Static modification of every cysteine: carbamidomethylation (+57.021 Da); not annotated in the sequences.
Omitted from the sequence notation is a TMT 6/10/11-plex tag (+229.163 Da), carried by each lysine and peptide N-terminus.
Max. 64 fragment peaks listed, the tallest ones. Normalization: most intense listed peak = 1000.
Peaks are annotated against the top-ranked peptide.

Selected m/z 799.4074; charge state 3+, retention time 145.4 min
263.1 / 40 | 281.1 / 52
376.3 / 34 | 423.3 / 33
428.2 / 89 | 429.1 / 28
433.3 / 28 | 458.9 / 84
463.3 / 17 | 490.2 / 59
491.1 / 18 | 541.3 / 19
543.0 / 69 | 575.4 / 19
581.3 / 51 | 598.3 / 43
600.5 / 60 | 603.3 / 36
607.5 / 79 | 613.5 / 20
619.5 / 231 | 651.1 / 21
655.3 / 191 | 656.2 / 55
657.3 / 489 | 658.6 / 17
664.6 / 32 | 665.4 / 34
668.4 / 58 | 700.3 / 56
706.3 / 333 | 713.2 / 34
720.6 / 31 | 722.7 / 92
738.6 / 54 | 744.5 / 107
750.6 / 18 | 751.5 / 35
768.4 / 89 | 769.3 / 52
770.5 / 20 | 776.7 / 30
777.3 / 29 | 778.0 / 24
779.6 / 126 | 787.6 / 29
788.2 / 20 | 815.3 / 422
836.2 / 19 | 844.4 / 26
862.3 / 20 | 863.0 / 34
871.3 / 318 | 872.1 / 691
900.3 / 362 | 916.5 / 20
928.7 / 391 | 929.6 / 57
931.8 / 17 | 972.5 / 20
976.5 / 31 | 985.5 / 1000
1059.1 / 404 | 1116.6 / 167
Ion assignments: y2 at 281.1; y3 at 428.2; y5 at 598.3; y6 at 655.3; y7 at 768.4; b3 2+ at 423.3; b4 at 916.5; b4 2+ at 458.9; b7 2+ at 607.5; b9 2+ at 722.7; b11 2+ at 779.6; b12 2+ at 815.3; b13 2+ at 871.3; b14 2+ at 900.3; b15 2+ at 928.7; y2-H2O at 263.1; y3 13C at 429.1; y6 13C at 656.2; y7 13C at 769.3
Putative peptide: KEEAPAEDDGGALGGLFDF, probability 99%
Molecular formula: C101[13C]8H164N22[15N]2O36
Precursor mass error: +2.3 ppm
Explained intensity: 36%
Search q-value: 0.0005
Observed mass: 2395.200 Da
Order taken from the database: K1-E3, P5-E7, D18-F19

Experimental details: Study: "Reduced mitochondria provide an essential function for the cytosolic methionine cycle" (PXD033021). The sample analysed here came from Paratrimastix pyriformis. Sample conditions: material: cells; tmt channels: differential centrifugation subcellular fractions (LOPIT). The digest was prepared with trypsin. Measured on Orbitrap Fusion (CID). Fragment m/z values are accurate only to about 0.5.